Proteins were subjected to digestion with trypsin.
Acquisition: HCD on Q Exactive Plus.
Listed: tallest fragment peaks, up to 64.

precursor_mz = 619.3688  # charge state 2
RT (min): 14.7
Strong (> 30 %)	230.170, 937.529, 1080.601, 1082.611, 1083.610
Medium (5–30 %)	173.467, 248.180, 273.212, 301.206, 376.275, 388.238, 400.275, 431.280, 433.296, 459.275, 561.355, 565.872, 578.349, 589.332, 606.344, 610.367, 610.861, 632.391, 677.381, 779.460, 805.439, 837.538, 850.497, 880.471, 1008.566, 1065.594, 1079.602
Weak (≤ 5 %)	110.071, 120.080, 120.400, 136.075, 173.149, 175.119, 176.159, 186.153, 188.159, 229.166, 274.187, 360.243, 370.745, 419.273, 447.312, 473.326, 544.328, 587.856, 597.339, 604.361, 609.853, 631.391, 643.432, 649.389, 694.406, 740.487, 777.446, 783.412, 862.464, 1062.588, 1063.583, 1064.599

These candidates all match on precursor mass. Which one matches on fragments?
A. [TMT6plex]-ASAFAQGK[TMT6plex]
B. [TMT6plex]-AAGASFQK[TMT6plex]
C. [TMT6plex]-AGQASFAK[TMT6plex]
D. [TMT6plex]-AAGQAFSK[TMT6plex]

Answer: A
Matching b and y ions: 14 for A, 4 for B, 5 for C and 5 for D.

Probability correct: 99%
Annotation: y1 376.28 | y2 433.30 | y3 561.36 | y4 632.39 | y5 779.46 | y6 850.50 | y7 937.53 | b1 301.21 | b2 388.24 | b3 459.28 | b4 606.34 | b5 677.38 | b6 805.44 | b7 862.46 | y3-NH3 544.33 | a1 273.21 | a2 360.24 | a3 431.28 | a4 578.35 | a5 649.39 | a6 777.45 | prec-H2O²⁺ 610.37 | imm F 120.08 | intact tag 230.17